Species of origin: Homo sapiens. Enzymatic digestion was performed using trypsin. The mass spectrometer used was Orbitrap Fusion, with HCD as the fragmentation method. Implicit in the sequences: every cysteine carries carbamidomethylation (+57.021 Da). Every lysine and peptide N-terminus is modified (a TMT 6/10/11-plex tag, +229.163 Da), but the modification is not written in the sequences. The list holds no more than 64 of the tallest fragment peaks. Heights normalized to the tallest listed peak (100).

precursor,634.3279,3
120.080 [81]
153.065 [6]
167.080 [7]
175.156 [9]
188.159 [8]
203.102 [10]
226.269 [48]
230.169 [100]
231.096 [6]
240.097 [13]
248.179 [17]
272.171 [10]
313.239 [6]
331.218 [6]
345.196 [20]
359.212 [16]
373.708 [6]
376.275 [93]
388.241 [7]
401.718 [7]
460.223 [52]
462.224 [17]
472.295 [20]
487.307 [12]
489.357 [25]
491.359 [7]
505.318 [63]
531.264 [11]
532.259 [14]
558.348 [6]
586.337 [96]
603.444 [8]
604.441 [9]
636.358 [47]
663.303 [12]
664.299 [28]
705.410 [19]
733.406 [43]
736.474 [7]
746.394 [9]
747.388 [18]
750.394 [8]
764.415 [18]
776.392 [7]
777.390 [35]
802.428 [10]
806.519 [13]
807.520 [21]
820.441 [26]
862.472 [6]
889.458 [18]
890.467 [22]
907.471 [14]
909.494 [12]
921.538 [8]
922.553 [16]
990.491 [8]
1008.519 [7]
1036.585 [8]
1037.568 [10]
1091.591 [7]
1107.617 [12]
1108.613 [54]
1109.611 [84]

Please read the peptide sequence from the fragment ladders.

Precursor: m/z 634.3279; charge: 3+; neutral mass: 1899.962 Da.

Starting from water plus a proton (19.018), the y series reads from the C-terminus:
y1 376.275: +357.257 = K(+229.16)
y2 505.318: +129.043 = E
y3 636.358: +131.040 = M
y4 764.415: +128.057 = Q
MH+ minus the last y ion: 1136.55 = unidentified residues

b series read N-terminus first; origin at a proton (1.007):
b1 359.212: +358.205 = E with the terminal +229.16
b2 472.295: +113.083 = L/I
b3 586.337: +114.042 = N
b4 733.406: +147.069 = F
b5 820.441: +87.035 = S
b6 907.471: +87.030 = S
b7 1008.519: +101.048 = T

Joining the ladders at b 1008.519 and y 764.415: 129.04 = E

Result: ELNFSSTEQMEK, 1899.965 Da (calculated). Caveat: nothing in these steps tells L from I.

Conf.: secure
Peak identities: whole tag = 230.169; b3 = 586.337; y1 = 376.275; F immonium = 120.080; y2 = 505.318; y3 = 636.358; b4 = 733.406; b5 = 820.441; b2 = 472.295; a4 = 705.410; y4-NH3 = 747.388; y4 = 764.415; b6-H2O = 889.458; b1 = 359.212; b6 = 907.471; y2-H2O = 487.307; b5-H2O = 802.428; internal-TE-CO = 203.102; b7 = 1008.519; y4-H2O++ = 373.708; a1 = 331.218; internal-TE = 231.096; a3 = 558.348